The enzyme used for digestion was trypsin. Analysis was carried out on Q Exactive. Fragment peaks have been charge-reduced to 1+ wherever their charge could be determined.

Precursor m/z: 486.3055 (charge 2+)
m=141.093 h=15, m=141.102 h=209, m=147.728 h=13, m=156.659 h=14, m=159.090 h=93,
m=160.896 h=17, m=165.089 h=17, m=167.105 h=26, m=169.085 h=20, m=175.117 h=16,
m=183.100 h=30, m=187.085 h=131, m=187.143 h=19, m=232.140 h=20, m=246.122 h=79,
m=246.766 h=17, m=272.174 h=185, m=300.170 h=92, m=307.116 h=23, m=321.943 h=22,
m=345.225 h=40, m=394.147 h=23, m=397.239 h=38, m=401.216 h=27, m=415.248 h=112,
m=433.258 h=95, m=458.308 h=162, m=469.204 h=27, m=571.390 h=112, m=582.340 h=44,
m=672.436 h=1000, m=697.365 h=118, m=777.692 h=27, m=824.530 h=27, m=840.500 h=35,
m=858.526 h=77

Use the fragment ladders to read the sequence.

Precursor m/z 486.3055, charge 2+, neutral mass 970.596 Da.

y ladder, read from the C-terminal end, beginning with water plus a proton (19.018):
y1 175.117: +156.099 = R
y2 232.140: +57.023 = G
y3 345.225: +113.085 = L/I
y4 458.308: +113.083 = L/I
y5 571.390: +113.082 = L/I
y6 672.436: +101.046 = T
y7 858.526: +186.090 = W
Step from the last y ion to MH+: 113.08 = L/I

In the b series, reading runs from the N-terminus and begins at a proton (1.007):
b2 300.170: +299.163 = a gap consistent with L/I + W
b3 401.216: +101.046 = T

Matched to LWTILLGR, 970.596 Da calc. The ladders do not distinguish L from I.

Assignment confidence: very strong
Marked peaks:
mz,ion
159.09,Imm-W
175.12,y1
232.14,y2
272.17,a2
300.17,b2
345.23,y3
401.22,b3
458.31,y4
571.39,y5
672.44,y6
840.50,y7-H2O
858.53,y7